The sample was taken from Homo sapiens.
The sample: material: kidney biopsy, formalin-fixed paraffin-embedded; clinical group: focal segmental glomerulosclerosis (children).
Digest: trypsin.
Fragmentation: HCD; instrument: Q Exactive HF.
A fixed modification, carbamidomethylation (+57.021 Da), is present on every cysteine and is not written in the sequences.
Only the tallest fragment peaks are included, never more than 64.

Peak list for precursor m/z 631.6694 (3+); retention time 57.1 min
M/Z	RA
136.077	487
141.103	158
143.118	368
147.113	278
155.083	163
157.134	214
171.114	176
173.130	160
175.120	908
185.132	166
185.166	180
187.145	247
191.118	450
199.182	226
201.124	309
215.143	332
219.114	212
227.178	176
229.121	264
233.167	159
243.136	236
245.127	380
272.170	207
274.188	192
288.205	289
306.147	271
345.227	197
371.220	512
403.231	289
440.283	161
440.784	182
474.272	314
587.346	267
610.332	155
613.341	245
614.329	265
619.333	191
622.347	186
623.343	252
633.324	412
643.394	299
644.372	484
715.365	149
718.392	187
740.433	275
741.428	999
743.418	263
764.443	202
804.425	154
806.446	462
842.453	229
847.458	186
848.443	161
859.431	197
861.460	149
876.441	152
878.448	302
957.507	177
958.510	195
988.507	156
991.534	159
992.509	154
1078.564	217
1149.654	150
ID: AFTGFIVEADTPGIQ(+0.98)IGR [90%]
Mods: deamidation on Q15; Formula: C86H133N21O27; Explained intensity: 33%; Bonds covered: 8 of 17; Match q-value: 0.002; Source protein: Medium-chain specific acyl-CoA dehydrogenase, mitochondrial (ACADM, P11310); Measured neutral mass: 1891.986 Da; Order not shown by the fragments: A1-F2, T3-A9, D10-T11, I16-G17
Peak identities: 741.428 -> y7, 175.120 -> y1, 371.220 -> y7 2+, 644.372 -> y6, 191.118 -> a2, 474.272 -> y4, 306.147 -> FTG internal, 587.346 -> y5, 229.121 -> y4-NH3 2+, 219.114 -> b2, 345.227 -> y3, 958.510 -> y9 isotope, 619.333 -> b6-H2O, 718.392 -> b7-H2O, 957.507 -> y9